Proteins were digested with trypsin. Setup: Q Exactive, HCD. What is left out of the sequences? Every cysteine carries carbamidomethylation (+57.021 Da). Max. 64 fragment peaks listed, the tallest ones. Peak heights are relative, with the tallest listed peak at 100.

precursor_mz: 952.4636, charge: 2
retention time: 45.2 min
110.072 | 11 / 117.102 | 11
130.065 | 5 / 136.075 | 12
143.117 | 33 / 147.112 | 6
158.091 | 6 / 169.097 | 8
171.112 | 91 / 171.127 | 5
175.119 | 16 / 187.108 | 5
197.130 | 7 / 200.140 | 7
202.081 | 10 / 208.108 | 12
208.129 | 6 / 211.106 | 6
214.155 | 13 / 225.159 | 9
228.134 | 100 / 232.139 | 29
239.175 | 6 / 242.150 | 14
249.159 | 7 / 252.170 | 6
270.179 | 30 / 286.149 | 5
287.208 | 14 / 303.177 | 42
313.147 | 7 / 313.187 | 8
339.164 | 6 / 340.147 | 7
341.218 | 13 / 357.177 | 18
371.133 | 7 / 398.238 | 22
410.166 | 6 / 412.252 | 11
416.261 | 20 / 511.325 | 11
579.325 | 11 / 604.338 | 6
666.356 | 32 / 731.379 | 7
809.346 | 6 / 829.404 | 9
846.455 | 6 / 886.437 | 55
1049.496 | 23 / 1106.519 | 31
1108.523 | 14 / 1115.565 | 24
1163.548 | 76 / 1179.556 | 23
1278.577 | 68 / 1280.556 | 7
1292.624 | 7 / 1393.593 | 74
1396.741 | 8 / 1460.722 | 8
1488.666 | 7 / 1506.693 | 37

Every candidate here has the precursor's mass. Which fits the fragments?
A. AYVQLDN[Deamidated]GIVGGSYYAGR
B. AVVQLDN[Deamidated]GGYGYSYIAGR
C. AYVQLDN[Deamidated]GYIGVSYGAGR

B, peptide AVVQLDN[Deamidated]GGYGYSYIAGR.

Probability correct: 99%
Matched peaks:
m/z 175.119: y1
m/z 232.139: y2
m/z 303.177: y3
m/z 416.261: y4
m/z 579.325: y5
m/z 666.356: y6
m/z 829.404: y7
m/z 886.437: y8
m/z 1049.496: y9
m/z 1106.519: y10
m/z 1163.548: y11
m/z 1278.577: y12
m/z 1393.593: y13
m/z 1506.693: y14
m/z 171.112: b2
m/z 270.179: b3
m/z 398.238: b4
m/z 511.325: b5
m/z 1488.666: b14
m/z 158.091: y1-NH3
m/z 286.149: y3-NH3
m/z 252.170: b3-H2O
m/z 143.117: a2
m/z 200.140: internal VQ-CO
m/z 214.155: internal QL-CO
m/z 228.134: internal VQ
m/z 242.150: internal QL
m/z 341.218: internal VQL
m/z 357.177: internal QLD
m/z 136.075: immonium Y